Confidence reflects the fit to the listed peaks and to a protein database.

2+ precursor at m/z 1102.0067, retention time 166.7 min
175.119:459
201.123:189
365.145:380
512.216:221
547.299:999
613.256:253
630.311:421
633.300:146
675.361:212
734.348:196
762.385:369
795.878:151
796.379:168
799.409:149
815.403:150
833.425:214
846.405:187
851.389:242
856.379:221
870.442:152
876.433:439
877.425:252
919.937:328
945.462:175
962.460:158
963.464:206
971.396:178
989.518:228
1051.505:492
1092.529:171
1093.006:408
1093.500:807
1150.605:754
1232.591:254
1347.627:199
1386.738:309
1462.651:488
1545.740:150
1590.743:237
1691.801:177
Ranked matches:
#1 GGLDFTKDDENINSQPFQR, carrying a sodium ion in place of a proton (+21.982 Da) at an undetermined site 90%
Neutral mass: 2201.999 Da
Fragment assignments: y1 = 175.119 | b4 = 365.145 | b5 = 512.216 | y4 = 547.299 | b6 = 613.256 | y5 = 675.361 | y6 = 762.385 | y13 2+ = 795.878 | y13 2+ isotope = 796.379 | y14 2+ = 846.405 | b8 = 856.379 | y7 = 876.433 | y15 2+ = 919.937 | b9 = 971.396 | y8 = 989.518 | parent-H2O 2+ = 1093.006 | parent-NH3 2+ = 1093.500 | y10 = 1232.591 | y11 = 1347.627 | y12 = 1462.651 | y13 = 1590.743 | y14 = 1691.801

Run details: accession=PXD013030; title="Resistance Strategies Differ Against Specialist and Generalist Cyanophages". The sample: organism: Synechococcus; treatment: cyanophage infection. Enzymatic digestion was performed using trypsin. MS instrument: Q Exactive | fragmentation: HCD.